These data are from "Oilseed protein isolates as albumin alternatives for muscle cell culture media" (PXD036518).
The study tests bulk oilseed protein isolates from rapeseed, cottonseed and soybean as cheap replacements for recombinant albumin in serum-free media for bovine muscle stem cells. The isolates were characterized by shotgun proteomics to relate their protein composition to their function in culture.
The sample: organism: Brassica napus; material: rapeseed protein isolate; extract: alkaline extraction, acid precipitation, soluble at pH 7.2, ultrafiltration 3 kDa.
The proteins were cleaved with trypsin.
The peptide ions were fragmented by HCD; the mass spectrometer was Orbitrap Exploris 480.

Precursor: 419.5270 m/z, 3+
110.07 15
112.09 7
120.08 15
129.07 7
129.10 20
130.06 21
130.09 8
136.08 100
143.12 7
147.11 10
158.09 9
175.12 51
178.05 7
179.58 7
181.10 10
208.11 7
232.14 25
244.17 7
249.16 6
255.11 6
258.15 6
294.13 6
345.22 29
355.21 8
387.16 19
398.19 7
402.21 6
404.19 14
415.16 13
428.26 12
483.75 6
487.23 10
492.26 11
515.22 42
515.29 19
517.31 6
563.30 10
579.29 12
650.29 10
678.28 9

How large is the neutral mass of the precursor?
Neutral mass: 1255.559 Da; formula: (m/z − 1.00728) × 3.

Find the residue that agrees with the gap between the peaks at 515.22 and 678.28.
For a gap of 163.06, the match is tyrosine (Y), with residue mass 163.06.

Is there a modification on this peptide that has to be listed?
Yes, specifically oxidation on M7.

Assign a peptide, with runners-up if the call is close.
DRDQYSM[Oxidation]IGR
Probability correct: 99%
Could also be: n/a

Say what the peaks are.
immonium Y: 136.08
y1: 175.12
b4: 515.22
y3: 345.22
y2: 232.14
b3: 387.16
y5-CH4SO: 515.29
y4-CH4SO: 428.26
y5: 579.29
y4: 492.26
a5: 650.29
a4: 487.23
y1-NH3: 158.09
b5: 678.28
p-CH4SO^3+: 398.19
immonium R-NH3: 112.09
b2-NH3: 255.11

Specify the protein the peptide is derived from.
Oleosin Bn-III (P29110, Brassica napus), residues 20 to 29; number of other genes with the same peptide: 3.